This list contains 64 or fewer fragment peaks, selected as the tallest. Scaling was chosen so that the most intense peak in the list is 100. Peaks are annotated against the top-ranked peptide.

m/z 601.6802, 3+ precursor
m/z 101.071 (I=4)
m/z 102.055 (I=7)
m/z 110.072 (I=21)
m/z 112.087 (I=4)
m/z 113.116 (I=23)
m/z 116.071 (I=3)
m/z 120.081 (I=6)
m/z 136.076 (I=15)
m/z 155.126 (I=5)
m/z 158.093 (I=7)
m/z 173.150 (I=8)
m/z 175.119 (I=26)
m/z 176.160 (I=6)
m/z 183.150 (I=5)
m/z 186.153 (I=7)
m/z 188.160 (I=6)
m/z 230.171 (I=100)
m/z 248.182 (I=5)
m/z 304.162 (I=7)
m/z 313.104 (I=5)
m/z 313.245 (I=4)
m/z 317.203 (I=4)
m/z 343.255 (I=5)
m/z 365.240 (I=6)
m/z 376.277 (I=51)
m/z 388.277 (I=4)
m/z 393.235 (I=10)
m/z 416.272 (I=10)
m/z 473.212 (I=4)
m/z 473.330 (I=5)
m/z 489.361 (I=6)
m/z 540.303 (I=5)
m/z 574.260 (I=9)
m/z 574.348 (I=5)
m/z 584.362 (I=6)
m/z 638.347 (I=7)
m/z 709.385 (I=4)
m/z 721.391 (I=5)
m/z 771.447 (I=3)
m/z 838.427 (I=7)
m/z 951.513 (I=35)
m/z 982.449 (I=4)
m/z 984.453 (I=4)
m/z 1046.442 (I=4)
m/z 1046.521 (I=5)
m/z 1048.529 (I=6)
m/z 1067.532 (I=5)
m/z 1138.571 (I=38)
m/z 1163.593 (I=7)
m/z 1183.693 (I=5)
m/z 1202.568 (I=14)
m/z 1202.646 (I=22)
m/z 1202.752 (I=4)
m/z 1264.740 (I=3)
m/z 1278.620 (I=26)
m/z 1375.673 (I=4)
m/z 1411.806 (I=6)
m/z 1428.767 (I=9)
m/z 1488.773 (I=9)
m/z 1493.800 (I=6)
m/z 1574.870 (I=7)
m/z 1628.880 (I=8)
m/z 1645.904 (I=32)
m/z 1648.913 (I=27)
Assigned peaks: {"y1": 376.28, "y4": 721.39, "b1": 393.24, "b2": 540.30, "y3-H2O": 574.35, "a1": 365.24, "E immonium": 102.06, "F immonium": 120.08, "Y immonium": 136.08, "whole tag": 230.17}
What it could be:
#1 (tmt)-YFANK(tmt)ETDK(tmt) (high, 90%)
Modified residues: a TMT 6/10/11-plex tag on the N-terminus, a TMT 6/10/11-plex tag on K5 and a TMT 6/10/11-plex tag on K9 | Precursor error: +0.3 ppm | Explained intensity: 29% | Backbone bonds with an ion: 4 of 8 | Neutral mass: 1802.019 Da | Stretches of unproven order: A3-K5, E6-D8

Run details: organism=Homo sapiens. Recorded for this sample: strain: iPSC line with NKX2-1 GFP and SFTPC tdTomato reporters; material: iPSC-derived alveolar epithelial type 2 cells; genotype: doxycycline-inducible KRAS G12D in AAVS1; extract: whole proteome; tmt mix: doxycycline vs vehicle. The enzyme used for digestion was trypsin. The spectra were recorded on Q Exactive HF-X. Fragments with a clear isotope pattern were recalculated as singly charged ions.